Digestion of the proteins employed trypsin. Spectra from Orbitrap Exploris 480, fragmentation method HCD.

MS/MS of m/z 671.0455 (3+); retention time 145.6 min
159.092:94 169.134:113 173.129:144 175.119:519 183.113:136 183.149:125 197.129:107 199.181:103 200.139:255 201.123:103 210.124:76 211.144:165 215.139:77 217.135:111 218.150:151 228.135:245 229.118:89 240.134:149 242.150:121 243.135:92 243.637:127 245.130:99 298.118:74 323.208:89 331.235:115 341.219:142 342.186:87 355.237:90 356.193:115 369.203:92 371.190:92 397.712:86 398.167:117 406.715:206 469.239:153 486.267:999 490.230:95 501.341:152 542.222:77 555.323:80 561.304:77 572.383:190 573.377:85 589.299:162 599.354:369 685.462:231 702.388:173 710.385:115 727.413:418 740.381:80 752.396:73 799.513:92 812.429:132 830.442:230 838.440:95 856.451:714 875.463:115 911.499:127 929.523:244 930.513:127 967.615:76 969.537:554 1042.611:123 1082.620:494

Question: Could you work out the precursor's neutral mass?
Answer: The value is 2010.115 Da, the product of (m/z − 1.00728) and 3.

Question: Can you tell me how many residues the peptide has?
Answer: Residues: 18.

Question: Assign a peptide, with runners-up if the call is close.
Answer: QVLPFSTGVILEQLPVDR
Estimated confidence: confident, 99%

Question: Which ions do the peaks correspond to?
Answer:
| m/z | ion |
|---|---|
| 175.119 | y1 |
| 486.267 | y4 |
| 243.637 | y4 2+ |
| 599.354 | y5 |
| 727.413 | y6 |
| 856.451 | y7 |
| 969.537 | y8 |
| 1082.620 | y9 |
| 228.135 | b2 |
| 341.219 | b3 |
| 830.442 | b8 |
| 929.523 | b9 |
| 1042.611 | b10 |
| 469.239 | y4-NH3 |
| 710.385 | y6-NH3 |
| 838.440 | y7-H2O |
| 210.124 | b2-H2O |
| 323.208 | b3-H2O |
| 812.429 | b8-H2O |
| 911.499 | b9-H2O |
| 200.139 | a2 |
| 169.134 | internal PV-CO |
| 183.149 | internal LP-CO |
| 197.129 | internal PV |
| 211.144 | internal LP |
| 215.139 | internal LE-CO |
| 217.135 | internal PF-CO |
| 242.150 | internal QL |
| 243.135 | internal LE |
| 245.130 | internal PF |
| 490.230 | internal PFSTG |
| 589.299 | internal PFSTGV |

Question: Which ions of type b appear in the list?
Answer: b2, b3, b8, b9 and b10.

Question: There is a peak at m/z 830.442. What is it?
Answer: m/z 830.442 is identified as b8, representing the first 8 residues (QVLPFSTG), charge 1+.